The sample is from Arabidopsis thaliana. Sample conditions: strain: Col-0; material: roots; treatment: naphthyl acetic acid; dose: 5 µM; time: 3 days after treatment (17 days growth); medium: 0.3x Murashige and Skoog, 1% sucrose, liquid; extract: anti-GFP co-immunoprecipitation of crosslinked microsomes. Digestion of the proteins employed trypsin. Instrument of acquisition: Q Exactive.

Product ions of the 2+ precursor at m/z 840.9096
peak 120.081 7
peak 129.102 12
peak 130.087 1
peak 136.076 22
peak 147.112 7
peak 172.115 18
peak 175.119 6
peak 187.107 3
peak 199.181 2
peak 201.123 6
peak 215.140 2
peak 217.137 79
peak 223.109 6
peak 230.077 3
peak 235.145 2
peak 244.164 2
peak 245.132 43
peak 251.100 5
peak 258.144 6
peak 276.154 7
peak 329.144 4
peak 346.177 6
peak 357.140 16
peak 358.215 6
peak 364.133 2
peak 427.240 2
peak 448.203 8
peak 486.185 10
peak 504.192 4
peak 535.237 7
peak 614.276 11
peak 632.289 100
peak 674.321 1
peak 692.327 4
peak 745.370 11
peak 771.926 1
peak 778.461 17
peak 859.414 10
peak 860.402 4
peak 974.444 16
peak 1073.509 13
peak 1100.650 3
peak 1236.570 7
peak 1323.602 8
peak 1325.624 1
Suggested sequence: MLISYVDNLPSGDEK
Confidence: 99%
Other candidates: nothing close
Molecular formula: C73H117N17O26S
Precursor mass error: -1.8 ppm
Taxon: Arabidopsis thaliana
Peaks accounted for:
peak 120.081 7 (?)
peak 129.102 12 (y1-H2O)
peak 130.087 1 (y1-NH3)
peak 136.076 22 (immonium Y)
peak 147.112 7 (y1)
peak 172.115 18 (?)
peak 175.119 6 (?)
peak 187.107 3 (?)
peak 199.181 2 (?)
peak 201.123 6 (internal-IS)
peak 215.140 2 (?)
peak 217.137 79 (a2)
peak 223.109 6 (internal-SY-CO)
peak 230.077 3 (internal-DN)
peak 235.145 2 (?)
peak 244.164 2 (?)
peak 245.132 43 (b2)
peak 251.100 5 (internal-SY)
peak 258.144 6 (y2-H2O)
peak 276.154 7 (y2)
peak 329.144 4 (internal-VDN)
peak 346.177 6 (?)
peak 357.140 16 (internal-PSGD)
peak 358.215 6 (b3)
peak 364.133 2 (?)
peak 427.240 2 (b4-H2O)
peak 448.203 8 (y4)
peak 486.185 10 (internal-PSGDE)
peak 504.192 4 (?)
peak 535.237 7 (y5)
peak 614.276 11 (y6-H2O)
peak 632.289 100 (y6)
peak 674.321 1 (?)
peak 692.327 4 (?)
peak 745.370 11 (y7)
peak 771.926 1 (?)
peak 778.461 17 (?)
peak 859.414 10 (y8)
peak 860.402 4 (?)
peak 974.444 16 (y9)
peak 1073.509 13 (y10)
peak 1100.650 3 (?)
peak 1236.570 7 (y11)
peak 1323.602 8 (y12)
peak 1325.624 1 (?)